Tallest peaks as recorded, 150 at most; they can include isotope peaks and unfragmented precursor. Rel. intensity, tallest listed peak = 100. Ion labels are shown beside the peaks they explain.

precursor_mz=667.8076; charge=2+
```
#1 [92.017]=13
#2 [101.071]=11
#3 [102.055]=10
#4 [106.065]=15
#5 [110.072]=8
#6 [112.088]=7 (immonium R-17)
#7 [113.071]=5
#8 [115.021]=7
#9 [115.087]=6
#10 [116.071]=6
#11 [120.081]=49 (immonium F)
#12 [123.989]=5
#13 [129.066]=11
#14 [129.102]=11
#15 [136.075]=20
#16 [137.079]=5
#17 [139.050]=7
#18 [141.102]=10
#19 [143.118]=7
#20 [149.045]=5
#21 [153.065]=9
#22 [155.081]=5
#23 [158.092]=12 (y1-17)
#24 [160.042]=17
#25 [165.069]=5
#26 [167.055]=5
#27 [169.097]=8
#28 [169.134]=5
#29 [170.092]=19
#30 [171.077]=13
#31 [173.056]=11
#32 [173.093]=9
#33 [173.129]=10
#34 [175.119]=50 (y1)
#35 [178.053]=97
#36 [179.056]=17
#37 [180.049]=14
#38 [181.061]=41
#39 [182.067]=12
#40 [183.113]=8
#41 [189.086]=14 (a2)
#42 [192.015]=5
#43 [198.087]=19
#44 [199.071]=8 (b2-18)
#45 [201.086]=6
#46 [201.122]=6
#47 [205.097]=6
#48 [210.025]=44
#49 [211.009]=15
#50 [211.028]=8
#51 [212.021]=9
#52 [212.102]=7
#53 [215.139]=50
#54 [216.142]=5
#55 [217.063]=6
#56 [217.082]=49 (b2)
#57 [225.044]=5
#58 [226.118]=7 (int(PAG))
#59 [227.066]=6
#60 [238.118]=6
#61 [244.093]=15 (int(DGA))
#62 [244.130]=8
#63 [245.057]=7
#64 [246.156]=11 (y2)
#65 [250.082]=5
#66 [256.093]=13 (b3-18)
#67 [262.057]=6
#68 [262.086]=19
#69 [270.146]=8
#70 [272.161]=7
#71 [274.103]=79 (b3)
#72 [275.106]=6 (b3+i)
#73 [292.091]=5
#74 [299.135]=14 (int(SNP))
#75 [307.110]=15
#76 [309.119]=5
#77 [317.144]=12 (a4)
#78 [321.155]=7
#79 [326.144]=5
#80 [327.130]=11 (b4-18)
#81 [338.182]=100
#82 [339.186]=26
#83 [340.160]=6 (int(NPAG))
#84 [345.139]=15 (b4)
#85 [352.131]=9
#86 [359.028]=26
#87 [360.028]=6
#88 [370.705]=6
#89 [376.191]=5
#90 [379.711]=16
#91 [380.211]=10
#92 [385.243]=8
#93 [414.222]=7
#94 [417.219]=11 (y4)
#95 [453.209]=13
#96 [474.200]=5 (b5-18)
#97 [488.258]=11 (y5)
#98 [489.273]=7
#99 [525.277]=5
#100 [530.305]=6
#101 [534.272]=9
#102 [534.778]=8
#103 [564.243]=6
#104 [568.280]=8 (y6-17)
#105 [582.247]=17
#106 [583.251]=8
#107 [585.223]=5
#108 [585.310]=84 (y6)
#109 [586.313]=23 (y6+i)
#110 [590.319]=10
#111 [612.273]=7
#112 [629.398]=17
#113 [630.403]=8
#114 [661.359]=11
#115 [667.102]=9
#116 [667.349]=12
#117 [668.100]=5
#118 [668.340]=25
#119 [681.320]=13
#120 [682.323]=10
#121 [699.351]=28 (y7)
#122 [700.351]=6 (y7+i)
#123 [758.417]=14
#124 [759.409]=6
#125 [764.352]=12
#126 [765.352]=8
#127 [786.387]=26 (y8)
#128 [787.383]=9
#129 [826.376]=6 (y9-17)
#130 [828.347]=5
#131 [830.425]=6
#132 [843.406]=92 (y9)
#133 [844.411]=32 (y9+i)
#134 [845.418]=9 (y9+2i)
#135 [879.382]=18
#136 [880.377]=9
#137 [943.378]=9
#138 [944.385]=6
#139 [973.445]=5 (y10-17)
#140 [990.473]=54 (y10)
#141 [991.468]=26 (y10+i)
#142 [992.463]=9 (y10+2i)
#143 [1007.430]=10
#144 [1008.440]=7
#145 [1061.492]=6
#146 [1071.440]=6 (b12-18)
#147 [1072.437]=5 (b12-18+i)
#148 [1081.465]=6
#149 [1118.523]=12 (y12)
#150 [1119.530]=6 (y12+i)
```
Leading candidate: TDGAFGSNPAGNAR
Certainty: 0.99
Monoisotopic mass: 1333.6011 Da
Mass error: -0.3 ppm
Intensity explained: 39%
Protein match: Succinic semialdehyde dehydrogenase (MSMEG_0582, A0QQ05)
Protein's organism: Mycolicibacterium smegmatis
Residues whose order the peaks leave open: T1-D2, G11-N12

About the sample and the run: Taxonomy: Mycolicibacterium smegmatis MC2 155. Sample details: strain: MC2155; treatment: anti-FLAG co-immunoprecipitation. The peptides result from digestion with trypsin. Mass spectrometer used: Q Exactive.